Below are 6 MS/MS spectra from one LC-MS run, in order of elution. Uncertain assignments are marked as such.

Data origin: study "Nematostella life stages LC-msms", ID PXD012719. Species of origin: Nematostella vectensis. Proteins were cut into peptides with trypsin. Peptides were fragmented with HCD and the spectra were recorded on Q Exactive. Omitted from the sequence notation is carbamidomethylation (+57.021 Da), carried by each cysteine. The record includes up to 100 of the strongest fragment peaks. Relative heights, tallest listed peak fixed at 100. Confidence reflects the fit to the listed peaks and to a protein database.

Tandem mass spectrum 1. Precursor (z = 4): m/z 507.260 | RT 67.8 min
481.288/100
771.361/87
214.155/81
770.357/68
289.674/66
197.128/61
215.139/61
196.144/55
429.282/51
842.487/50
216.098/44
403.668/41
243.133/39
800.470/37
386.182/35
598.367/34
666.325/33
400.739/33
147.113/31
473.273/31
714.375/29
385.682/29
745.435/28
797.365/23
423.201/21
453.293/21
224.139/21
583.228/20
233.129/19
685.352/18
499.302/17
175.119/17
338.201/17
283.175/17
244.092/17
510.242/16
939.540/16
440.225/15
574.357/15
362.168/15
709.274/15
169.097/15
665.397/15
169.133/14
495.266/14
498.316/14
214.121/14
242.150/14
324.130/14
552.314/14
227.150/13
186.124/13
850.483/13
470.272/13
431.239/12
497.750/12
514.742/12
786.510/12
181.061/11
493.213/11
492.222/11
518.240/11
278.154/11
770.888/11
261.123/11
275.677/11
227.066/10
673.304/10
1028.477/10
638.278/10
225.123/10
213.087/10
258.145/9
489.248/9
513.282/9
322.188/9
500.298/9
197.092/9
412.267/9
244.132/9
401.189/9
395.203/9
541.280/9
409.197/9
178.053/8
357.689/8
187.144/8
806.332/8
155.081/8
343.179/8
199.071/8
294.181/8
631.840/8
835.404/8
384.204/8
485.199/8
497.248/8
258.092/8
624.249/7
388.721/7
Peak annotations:
* 147.11 = y1+ +K
* 429.28 = y4+ +PGK
* 631.84 = y11++
* 770.89 = y13++ +YD
* 835.40 = y14++ +E
* 243.13 = b2+ +LE
* 225.12 = b2-H2O+
* 215.14 = a2+
Interpretation: LEIEYDEDQKYGIPGKK as its M+1 isotope (80%)

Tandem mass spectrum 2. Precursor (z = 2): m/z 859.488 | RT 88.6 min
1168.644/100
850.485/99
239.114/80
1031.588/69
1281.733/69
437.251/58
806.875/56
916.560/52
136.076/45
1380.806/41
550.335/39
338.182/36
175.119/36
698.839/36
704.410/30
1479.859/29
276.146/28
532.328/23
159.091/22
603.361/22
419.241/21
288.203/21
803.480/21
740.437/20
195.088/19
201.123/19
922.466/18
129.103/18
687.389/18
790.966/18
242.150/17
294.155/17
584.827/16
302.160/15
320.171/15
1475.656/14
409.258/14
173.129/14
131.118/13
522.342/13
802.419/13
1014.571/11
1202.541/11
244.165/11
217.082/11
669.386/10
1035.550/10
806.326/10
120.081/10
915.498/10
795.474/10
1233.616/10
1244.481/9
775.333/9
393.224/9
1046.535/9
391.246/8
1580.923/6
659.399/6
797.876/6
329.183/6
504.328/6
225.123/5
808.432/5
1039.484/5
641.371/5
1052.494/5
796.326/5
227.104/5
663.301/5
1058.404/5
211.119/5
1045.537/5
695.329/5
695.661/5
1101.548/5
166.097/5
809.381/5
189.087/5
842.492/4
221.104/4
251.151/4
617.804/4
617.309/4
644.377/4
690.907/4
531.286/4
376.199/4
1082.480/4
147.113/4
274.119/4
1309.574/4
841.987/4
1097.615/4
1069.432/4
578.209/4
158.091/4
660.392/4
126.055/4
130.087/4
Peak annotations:
* 175.12 = y1+ +R
* 393.22 = y3+ +FA
* 603.36 = y5+ +PI
* 704.41 = y6+ +T
* 803.48 = y7+ +V
* 916.56 = y8+ +L
* 1031.59 = y9+ +D
* 1168.64 = y10+ +H
* 584.83 = y10++
* 1281.73 = y11+ +L
* 641.37 = y11++
* 1380.81 = y12+ +V
* 690.91 = y12++
* 1479.86 = y13+ +V
* 740.44 = y13++
* 1580.92 = y14+ +T
* 790.97 = y14++
* 239.11 = b2+ +HT
* 338.18 = b3+ +V
* 437.25 = b4+ +V
* 550.34 = b5+ +L
* 687.39 = b6+ +H
* 802.42 = b7+ +D
* 915.50 = b8+ +L
* 1014.57 = b9+ +V
* 158.09 = y1-NH3+
* 376.20 = y3-NH3+
* 221.10 = b2-H2O+
* 320.17 = b3-H2O+
* 419.24 = b4-H2O+
* 532.33 = b5-H2O+
* 669.39 = b6-H2O+
* 1097.62 = b10-H2O+
* 211.12 = a2+
* 409.26 = a4+
* 522.34 = a5+
* 659.40 = a6+
* 850.49 = parent-H2O++
* 173.13 = internal TV-CO
* 201.12 = internal TV
* 251.15 = internal LH
* 120.08 = imm(F)
Interpretation: HTVVLHDLVTPIFAR (75%)

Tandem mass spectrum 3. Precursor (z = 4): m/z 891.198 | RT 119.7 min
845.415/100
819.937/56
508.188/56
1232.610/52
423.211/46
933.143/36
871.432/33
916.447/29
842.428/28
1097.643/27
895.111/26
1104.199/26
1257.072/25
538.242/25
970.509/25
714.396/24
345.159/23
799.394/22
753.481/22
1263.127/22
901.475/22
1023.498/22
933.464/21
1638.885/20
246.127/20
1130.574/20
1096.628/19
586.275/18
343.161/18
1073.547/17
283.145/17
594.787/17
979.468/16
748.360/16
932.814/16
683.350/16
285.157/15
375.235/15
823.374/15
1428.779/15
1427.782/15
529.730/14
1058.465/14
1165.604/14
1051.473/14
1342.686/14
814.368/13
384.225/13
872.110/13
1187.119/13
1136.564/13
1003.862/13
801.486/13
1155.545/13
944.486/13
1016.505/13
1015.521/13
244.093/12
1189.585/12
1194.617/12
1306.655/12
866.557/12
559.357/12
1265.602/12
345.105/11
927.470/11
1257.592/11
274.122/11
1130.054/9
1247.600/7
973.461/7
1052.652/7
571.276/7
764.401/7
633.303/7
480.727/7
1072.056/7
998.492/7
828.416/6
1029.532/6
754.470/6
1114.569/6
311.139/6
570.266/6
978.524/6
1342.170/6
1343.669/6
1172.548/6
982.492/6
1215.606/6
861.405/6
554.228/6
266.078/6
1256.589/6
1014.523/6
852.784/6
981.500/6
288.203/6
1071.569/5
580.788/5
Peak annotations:
* 753.48 = y6+
* 866.56 = y7+ +L
* 1052.65 = y8+ +W
* 1427.78 = y11+ +PDY
* 714.40 = y11++
* 1638.89 = y13+ +PN
* 819.94 = y13++
* 901.48 = y14++ +Y
* 1015.52 = y16++ +DL
* 1130.05 = y18++ +ND
* 852.78 = y21+++ +ALI
* 538.24 = b9++
* 594.79 = b10++ +L
* 823.37 = b14++
* 345.16 = b3-H2O+
* 1058.47 = b9-NH3+
* 529.73 = b9-NH3++
* 586.28 = b10-NH3++
* 814.37 = b14-H2O++
* 343.16 = internal IND
* 345.11 = internal NDD
* 1428.78 = y11+ isotope
Interpretation: QSFFHGHYALINDDLYPNPDYWLSLLHKR as its M+2 isotope (90%)
Modified residues: none | Monoisotopic mass: 3558.7473 Da | Backbone bonds with an ion: 12 of 28

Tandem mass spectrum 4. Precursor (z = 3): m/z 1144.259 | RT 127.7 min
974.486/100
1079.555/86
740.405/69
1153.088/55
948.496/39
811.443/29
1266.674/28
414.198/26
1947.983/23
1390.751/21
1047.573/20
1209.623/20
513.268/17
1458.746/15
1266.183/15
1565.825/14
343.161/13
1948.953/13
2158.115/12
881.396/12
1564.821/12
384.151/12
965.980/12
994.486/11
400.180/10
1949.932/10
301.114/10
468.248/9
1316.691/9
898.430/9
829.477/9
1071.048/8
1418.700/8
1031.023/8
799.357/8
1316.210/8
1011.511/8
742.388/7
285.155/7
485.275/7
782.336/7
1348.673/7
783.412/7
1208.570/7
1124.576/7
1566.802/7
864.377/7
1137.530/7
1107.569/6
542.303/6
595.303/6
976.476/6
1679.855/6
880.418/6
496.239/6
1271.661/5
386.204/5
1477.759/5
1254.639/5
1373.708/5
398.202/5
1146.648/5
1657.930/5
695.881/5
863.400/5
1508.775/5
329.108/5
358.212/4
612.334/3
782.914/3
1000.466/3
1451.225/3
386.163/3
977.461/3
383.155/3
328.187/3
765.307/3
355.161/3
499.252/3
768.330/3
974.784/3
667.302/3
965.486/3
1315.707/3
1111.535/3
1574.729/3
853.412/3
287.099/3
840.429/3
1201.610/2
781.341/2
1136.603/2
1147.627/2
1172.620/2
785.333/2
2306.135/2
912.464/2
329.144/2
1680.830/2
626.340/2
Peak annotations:
* 542.30 = y5+
* 740.41 = y7+ +PT
* 811.44 = y8+ +A
* 948.50 = y9+ +H
* 1047.57 = y10+ +V
* 1146.65 = y11+ +V
* 1390.75 = y13+ +PF
* 695.88 = y13++
* 1564.82 = y15+ +SS
* 782.91 = y15++
* 1679.86 = y16+ +D
* 840.43 = y16++
* 1947.98 = y19+ +PGN
* 974.49 = y19++
* 1031.02 = y20++ +L
* 2158.12 = y21+ +P
* 1079.56 = y21++
* 1153.09 = y22++ +F
* 1209.62 = y23++ +L
* 1266.18 = y24++ +L
* 1315.71 = y25++ +V
* 1458.75 = y28++ +GND
* 343.16 = b3+ +LDN
* 414.20 = b4+ +A
* 513.27 = b5+ +V
* 799.36 = b8+ +GND
* 898.43 = b9+ +V
* 1011.51 = b10+ +L
* 1271.66 = b12+ +LF
* 965.49 = y19-H2O++
* 965.98 = y19-NH3++
* 1071.05 = y21-NH3++
* 496.24 = b5-NH3+
* 667.30 = b7-NH3+
* 781.34 = b8-H2O+
* 782.34 = b8-NH3+
* 880.42 = b9-H2O+
* 881.40 = b9-NH3+
* 994.49 = b10-NH3+
* 1107.57 = b11-NH3+
* 1254.64 = b12-NH3+
* 386.20 = a4+
* 485.28 = a5+
* 285.16 = internal NAV
* 287.10 = internal GND
* 301.11 = internal DNA
* 328.19 = internal DVL
* 329.14 = internal NDV
* 358.21 = internal LFP
* 384.15 = internal PGND
* 400.18 = internal DNAV
* 783.41 = y15++ isotope
* 1266.67 = y24++ isotope
* 1316.21 = y25++ isotope
* 1565.83 = y15+ isotope
Interpretation: LDNAVGNDVLLFPLPGNDSSPFVVHAPTGPVNR as its M+2 isotope (99%)
Modified residues: none | Monoisotopic mass: 3427.7525 Da | Backbone bonds with an ion: 19 of 32

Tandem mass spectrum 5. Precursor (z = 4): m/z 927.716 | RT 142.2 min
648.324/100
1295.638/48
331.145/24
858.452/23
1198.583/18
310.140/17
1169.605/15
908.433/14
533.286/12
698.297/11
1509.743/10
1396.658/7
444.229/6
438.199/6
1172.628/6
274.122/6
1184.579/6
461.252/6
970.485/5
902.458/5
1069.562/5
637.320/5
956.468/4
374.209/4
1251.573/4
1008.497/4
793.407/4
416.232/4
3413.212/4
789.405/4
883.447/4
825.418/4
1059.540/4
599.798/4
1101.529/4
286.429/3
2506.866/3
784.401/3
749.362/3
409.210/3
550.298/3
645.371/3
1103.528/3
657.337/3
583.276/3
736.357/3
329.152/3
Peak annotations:
* 533.29 = y4+
* 858.45 = y7+ +PID
* 1101.53 = y9+ +NE
* 1198.58 = y10+ +P
* 599.80 = y10++
* 1295.64 = y11+ +P
* 374.21 = b3+ +IYP
* 970.49 = b9+
* 1069.56 = b10+ +V
* 1184.58 = b11+ +D
* 1396.66 = b13+ +PD
* 1509.74 = b14+ +L
* 438.20 = internal PPNE
* 637.32 = internal PLPEAE
Interpretation: IYPLPEAEGVDPDLPETVFTNLPPNEPIDCVVR as its M+2 isotope (85%)
Modified residues: only the fixed ones | Monoisotopic mass: 3704.8284 Da | Backbone bonds with an ion: 11 of 32

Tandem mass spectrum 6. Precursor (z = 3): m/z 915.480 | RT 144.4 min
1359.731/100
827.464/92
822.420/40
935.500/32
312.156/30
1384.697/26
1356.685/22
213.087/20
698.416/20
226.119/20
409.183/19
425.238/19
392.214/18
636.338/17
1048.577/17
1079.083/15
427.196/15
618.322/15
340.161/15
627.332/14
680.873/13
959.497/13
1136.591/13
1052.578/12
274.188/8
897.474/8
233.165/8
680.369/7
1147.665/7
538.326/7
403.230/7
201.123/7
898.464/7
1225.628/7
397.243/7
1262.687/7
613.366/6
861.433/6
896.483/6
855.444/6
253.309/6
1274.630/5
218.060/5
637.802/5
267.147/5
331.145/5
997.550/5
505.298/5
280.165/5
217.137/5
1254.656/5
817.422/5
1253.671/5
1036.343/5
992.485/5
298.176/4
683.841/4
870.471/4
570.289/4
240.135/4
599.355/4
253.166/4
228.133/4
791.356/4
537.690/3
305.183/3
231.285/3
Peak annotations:
* 305.18 = y3+ +GTK
* 392.21 = y4+ +S
* 505.30 = y5+ +L
* 636.34 = y6+ +M
* 822.42 = y7+ +W
* 935.50 = y8+ +I
* 1048.58 = y9+ +I
* 1147.67 = y10+ +V
* 1262.69 = y11+ +D
* 1359.73 = y12+ +P
* 680.37 = y12++
* 599.36 = b5+
* 698.42 = b6+ +V
* 827.46 = b7+ +E
* 1052.58 = b9+ +PQ
* 1253.67 = b11+ +NS
* 627.33 = b11++
* 1384.70 = b12+ +M
* 618.32 = y6-H2O+
* 253.17 = b2-NH3+
* 683.84 = b12-H2O++
* 201.12 = internal TV
* 213.09 = internal PD
* 226.12 = internal PQ
* 312.16 = internal PDV
* 340.16 = internal PQN
* 425.24 = internal PDVI
* 427.20 = internal PQNS
* 538.33 = internal PDVII
* 680.87 = y12++ isotope
Interpretation: LRDLTVEPQNSMPDVIIWMLSGTK as its M+1 isotope (99%)
Modified residues: none | Monoisotopic mass: 2742.4085 Da | Backbone bonds with an ion: 15 of 23